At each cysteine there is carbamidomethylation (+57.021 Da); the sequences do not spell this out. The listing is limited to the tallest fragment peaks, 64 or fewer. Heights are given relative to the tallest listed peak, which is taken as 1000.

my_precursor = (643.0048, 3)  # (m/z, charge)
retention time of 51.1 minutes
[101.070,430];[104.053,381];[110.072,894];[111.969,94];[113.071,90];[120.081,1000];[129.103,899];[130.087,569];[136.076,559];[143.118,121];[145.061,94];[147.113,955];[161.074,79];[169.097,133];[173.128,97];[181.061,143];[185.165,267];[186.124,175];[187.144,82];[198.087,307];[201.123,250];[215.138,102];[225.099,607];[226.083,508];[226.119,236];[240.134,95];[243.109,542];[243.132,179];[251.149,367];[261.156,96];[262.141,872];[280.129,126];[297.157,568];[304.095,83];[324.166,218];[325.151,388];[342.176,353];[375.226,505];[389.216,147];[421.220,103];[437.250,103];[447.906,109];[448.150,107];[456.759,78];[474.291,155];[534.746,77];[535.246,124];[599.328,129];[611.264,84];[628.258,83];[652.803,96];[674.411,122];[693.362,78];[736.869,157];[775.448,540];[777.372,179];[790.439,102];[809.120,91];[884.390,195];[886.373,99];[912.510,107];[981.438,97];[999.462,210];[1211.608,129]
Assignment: QNVLSGMGDLHTSIVLDK (0.99)
Modified residues: none
Molecular formula: C82H139N23O28S
Precursor mass error: +2.3 ppm
Intensity explained: 63%
Backbone bonds with an ion: 12 of 17
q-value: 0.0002
Protein: Elongation factor G (TPE_1984, S6A120)
Residues the ladder does not order: Q1-N2, G6-M7, G8-L10, S13-I14
Explained peaks: y1 (147.113), y2 (262.141), y3 (375.226), y4 (474.291), y6 (674.411), y7 (775.448), y8 (912.510), y8^2 (456.759), y11^2 (599.328), y13^2 (693.362), y14^2 (736.869), b2 (243.109), b3 (342.176), y1-H2O (129.103), y1-NH3 (130.087), b2-H2O (225.099), b2-NH3 (226.083), b3-H2O (324.166), b3-NH3 (325.151), b4-H2O (437.250), b9-H2O (884.390), a1 (101.070), internal SG (145.061), internal LS-CO (173.128), internal LS (201.123), internal LH (251.149), internal MGD (304.095), immonium M (104.053), immonium H (110.072)

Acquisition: Recorded for this sample: organism: Treponema pedis; material: cell pellet. The peptides come from proteins digested with trypsin. MS instrument: Q Exactive.